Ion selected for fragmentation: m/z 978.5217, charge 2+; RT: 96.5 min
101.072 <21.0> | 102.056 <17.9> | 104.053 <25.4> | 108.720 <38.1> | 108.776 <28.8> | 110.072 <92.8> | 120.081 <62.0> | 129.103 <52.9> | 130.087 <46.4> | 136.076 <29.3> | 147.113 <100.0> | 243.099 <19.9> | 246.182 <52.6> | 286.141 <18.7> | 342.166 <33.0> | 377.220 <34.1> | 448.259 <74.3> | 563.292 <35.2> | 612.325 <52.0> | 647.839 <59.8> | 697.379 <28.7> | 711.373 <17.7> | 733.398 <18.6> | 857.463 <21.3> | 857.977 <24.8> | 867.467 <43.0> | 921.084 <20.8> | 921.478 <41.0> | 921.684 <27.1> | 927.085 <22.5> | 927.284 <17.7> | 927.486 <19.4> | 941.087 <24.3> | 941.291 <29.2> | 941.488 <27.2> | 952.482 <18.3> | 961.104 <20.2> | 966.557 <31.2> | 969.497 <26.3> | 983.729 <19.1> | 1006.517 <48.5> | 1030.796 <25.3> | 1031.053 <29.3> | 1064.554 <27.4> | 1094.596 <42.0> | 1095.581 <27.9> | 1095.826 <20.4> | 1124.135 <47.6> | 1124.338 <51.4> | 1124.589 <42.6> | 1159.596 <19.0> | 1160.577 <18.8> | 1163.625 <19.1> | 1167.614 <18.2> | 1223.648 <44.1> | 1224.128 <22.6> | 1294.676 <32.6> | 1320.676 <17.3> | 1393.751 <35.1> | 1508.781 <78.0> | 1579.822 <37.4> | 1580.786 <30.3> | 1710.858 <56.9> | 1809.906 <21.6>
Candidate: [Acetyl]-AEVQQLRVQEAVDAMVK, 0.90
Chemical formula: C83H142N24O28S; Share of listed intensity explained: 52%; Backbone bonds with an ion: 12 of 16; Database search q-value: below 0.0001; Protein match: Protein FAM136A (Fam136a, Q9CR98); Protein's organism: Mus musculus; Measured neutral mass: 1955.029 Da; Order not shown by the fragments: A1-E2, Q4-L6, V8-Q9
What each peak is: 147.113 = y1; 1508.781 = b13; 448.259 = y4; 647.839 = b11 2+; 1710.858 = b15; 129.103 = y1-H2O; 246.182 = y2; 612.325 = b10 2+; 130.087 = y1-NH3; 1223.648 = b10; 867.467 = b7; 1094.596 = b9; 1579.822 = b14; 563.292 = y5; 1393.751 = b12; 377.220 = y3; 342.166 = b3; 1294.676 = b11; 697.379 = b12 2+; 969.497 = precursor-H2O 2+; 104.053 = imm(M); 1809.906 = b16; 857.463 = y15 2+; 101.072 = imm(Q); 243.099 = b2; 286.141 = AVD internal; 733.398 = y7; 102.056 = imm(E); 711.373 = b6

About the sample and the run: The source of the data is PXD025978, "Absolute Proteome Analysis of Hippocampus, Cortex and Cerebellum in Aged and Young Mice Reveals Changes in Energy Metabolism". The biological source of the sample is Mus musculus. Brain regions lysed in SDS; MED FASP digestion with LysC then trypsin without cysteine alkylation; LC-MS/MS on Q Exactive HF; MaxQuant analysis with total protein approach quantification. Recorded for this sample: strain: C57BL/10J; extract: SDS lysate, MED FASP LysC and trypsin digest. Proteins were proteolysed with trypsin. Spectra were acquired by HCD fragmentation; the instrument was Q Exactive HF.